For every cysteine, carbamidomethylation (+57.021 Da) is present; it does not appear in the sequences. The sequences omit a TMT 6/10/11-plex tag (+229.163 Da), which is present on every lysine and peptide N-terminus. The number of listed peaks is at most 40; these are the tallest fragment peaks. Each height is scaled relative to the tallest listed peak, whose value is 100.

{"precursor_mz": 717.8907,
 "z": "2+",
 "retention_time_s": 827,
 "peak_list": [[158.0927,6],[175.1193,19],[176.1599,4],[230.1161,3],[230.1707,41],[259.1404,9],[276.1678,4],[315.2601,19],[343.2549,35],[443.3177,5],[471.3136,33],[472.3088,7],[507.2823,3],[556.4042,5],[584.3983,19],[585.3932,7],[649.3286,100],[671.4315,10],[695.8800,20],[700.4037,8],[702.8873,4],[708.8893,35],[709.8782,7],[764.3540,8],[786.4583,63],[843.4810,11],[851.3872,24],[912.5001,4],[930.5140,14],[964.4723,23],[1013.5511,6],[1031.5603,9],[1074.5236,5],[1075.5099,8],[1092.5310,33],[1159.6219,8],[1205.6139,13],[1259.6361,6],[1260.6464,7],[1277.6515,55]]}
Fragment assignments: y6 = 649.3286, b5 = 786.4583, tag ion = 230.1707, b1 = 343.2549, precursor-H2O^2 = 708.8893, y10 = 1092.5310, b2 = 471.3136, y8 = 851.3872, y9 = 964.4723, a1 = 315.2601, y1 = 175.1193, b3 = 584.3983, b7 = 930.5140, b6 = 843.4810, b4 = 671.4315, b8 = 1031.5603, y2-NH3 = 259.1404, y10-NH3 = 1075.5099, b9 = 1159.6219, y7 = 764.3540, b8-H2O = 1013.5511, y1-NH3 = 158.0927, a2 = 443.3177, a3 = 556.4042, y10-H2O = 1074.5236, b7-H2O = 912.5001, y2 = 276.1678, TQ internal = 230.1161
Ranking:
* LQLSDGSTQTR 99%
Modified residues: only the fixed ones
Molecular formula: C56[13C]4H104N17[15N]O22
Theoretical neutral mass: 1433.7677 Da
Precursor mass error: -0.6 ppm
Intensity explained: 80%
Bonds covered: 10 of 10
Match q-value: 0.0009
Organism: Chlamydomonas reinhardtii
Precursor neutral mass: 1433.767 Da
Order taken from the database: none

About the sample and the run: Source species: Chlamydomonas reinhardtii. Sample details: material: extracellular vesicles from culture medium. Enzymatic digestion was performed using trypsin. Acquisition details: instrument Orbitrap Fusion, fragmentation HCD.